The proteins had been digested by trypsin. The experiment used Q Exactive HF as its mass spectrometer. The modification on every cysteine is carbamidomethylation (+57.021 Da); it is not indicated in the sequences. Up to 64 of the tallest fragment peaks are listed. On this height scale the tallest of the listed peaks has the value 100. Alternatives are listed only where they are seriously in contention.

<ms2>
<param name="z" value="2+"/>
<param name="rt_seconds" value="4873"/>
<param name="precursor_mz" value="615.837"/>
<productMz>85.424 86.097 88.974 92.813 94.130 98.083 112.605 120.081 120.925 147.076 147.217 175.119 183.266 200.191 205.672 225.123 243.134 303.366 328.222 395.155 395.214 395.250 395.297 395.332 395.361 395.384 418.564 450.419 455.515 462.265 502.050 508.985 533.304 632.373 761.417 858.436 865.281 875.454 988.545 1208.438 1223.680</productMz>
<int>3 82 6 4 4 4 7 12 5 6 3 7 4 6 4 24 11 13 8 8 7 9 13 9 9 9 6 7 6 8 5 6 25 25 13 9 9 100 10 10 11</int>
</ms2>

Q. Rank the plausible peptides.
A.
1. [Acetyl]-SLINEVASSLR, probability 99%

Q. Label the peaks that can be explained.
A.
y1 175.119
y4 462.265
y5 533.304
y6 632.373
y7 761.417
y8 875.454
y9 988.545
b2 243.134
y8-NH3 858.436
b2-H2O 225.123
a3 328.222
immonium L/I 86.097